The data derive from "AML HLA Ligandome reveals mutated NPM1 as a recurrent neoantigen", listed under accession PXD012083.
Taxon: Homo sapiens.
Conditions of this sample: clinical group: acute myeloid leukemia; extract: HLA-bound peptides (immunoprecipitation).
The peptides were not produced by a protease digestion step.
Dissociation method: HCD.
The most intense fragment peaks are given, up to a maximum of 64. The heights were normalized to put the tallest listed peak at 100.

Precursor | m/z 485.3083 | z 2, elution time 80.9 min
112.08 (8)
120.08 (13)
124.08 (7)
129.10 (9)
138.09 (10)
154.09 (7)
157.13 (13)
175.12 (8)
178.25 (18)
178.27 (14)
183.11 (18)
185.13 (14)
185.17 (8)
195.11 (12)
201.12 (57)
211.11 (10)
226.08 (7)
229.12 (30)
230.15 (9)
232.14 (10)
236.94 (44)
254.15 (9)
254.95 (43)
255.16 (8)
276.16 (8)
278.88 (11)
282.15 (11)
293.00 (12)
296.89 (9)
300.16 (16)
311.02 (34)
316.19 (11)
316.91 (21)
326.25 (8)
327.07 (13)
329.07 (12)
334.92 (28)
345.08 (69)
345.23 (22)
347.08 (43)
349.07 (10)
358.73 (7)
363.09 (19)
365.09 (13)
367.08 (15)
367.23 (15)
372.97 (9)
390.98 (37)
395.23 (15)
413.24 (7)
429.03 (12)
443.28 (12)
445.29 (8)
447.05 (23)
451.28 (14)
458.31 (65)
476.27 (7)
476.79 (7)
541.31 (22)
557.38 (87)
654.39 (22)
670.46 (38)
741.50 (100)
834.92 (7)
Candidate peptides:
1. EVALVLLGR [confident, 99%]
Mods: none | Chemical formula: C44H80N12O12 | Precursor error: +0.2 ppm | Share of listed intensity explained: 38% | Cleavages seen: 7 of 8
Ions assigned:
y1: 175.12
y2: 232.14
y3: 345.23
y4: 458.31
y5: 557.38
y6: 670.46
y7: 741.50
b2: 229.12
b3: 300.16
b4: 413.24
b2-H2O: 211.11
b3-H2O: 282.15
b4-H2O: 395.23
a2: 201.12
p-NH3++: 476.79